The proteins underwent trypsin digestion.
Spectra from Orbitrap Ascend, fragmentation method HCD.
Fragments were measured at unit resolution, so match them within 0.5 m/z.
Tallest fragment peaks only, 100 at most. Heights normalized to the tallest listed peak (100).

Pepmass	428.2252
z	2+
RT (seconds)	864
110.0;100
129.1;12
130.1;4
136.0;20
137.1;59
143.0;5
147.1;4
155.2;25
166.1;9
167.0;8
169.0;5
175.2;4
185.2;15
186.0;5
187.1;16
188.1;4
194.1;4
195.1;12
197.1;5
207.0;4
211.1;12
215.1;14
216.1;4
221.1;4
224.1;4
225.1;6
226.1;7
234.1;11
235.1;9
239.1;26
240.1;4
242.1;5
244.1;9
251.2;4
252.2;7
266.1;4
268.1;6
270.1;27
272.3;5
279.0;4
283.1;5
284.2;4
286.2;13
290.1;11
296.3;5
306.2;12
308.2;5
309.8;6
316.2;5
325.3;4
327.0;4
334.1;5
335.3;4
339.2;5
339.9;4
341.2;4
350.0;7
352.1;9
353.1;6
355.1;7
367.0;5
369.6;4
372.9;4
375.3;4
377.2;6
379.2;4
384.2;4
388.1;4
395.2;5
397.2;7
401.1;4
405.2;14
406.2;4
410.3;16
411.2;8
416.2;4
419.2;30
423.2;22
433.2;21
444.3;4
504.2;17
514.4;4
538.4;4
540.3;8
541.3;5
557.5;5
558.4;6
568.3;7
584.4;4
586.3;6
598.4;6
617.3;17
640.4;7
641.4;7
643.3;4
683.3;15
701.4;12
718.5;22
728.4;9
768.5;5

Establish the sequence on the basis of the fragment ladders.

The precursor ion at m/z 428.2252 carries charge 2+, so its neutral mass is 854.436 Da.

y ladder (C-terminus first), start = water + proton (19.018):
y? 155.2: +136.2 = a stretch of undetermined residues
y? 270.1: +114.9 = D
y? 433.2: +163.1 = Y
y? 504.2: +71.0 = A
y? 617.3: +113.1 = L/I
y? 718.5: +101.2 = T
Subtracting the last y ion from MH+: 136.9 = H

b series read N-terminus first; origin at a proton (1.007):
b2 239.1: +238.1 = possibly H + T
b3 352.1: +113.0 = L/I
b4 423.2: +71.1 = A
b5 586.3: +163.1 = Y
Gap from the last b ion to MH+ - H2O: 251.1 = possibly H + N

Putting the steps together: HTLAYD{136.2}. This is not a full sequence. I and L are not distinguished.

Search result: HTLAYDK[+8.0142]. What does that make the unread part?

K[+8.0142] weighs 136.109, for the gap of 136.2.
The whole peptide comes to 854.438 Da, against 854.436 measured.

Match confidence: very high
Peaks accounted for:
136.0 imm. Y
137.1 y1-H2O
155.2 y1
211.1 a2
221.1 b2-H2O
239.1 b2
252.2 y2-H2O
270.1 y2
334.1 b3-H2O
352.1 b3
405.2 b4-H2O
406.2 b4-H2O 13C
416.2 y3-NH3
419.2 parent-H2O^2
423.2 b4
433.2 y3
504.2 y4
568.3 b5-H2O
586.3 b5
617.3 y5
683.3 b6-H2O
701.4 b6 or y6-NH3
718.5 y6